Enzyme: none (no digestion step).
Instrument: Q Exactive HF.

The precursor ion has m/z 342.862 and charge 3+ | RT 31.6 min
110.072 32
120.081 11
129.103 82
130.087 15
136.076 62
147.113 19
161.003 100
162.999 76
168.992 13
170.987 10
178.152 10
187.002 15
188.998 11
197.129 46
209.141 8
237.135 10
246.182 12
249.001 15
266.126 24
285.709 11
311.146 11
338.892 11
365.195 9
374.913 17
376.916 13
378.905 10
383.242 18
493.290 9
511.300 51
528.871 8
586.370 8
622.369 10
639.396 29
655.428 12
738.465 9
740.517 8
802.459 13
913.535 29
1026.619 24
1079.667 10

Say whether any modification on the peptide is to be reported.
Yes, report cyclisation to pyroglutamate on the N-terminus.

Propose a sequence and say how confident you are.
(pyro)-QLYKGAHVK [almost certain]

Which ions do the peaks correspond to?
imm(H) 110.07 | y1-H2O 129.10 | y1-NH3 130.09 | imm(Y) 136.08 | y1 147.11 | a2 197.13 | y2 246.18 | internal GAH 266.13 | internal GAHV 365.20 | y3 383.24 | y5 511.30 | y6-NH3 622.37 | y6 639.40 | y7 802.46

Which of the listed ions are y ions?
y1, y2, y3, y5, y6 and y7.

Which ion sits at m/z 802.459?
The ion y7 gives the peak at m/z 802.459; it corresponds to the last 7 residues (YKGAHVK), charge 1+.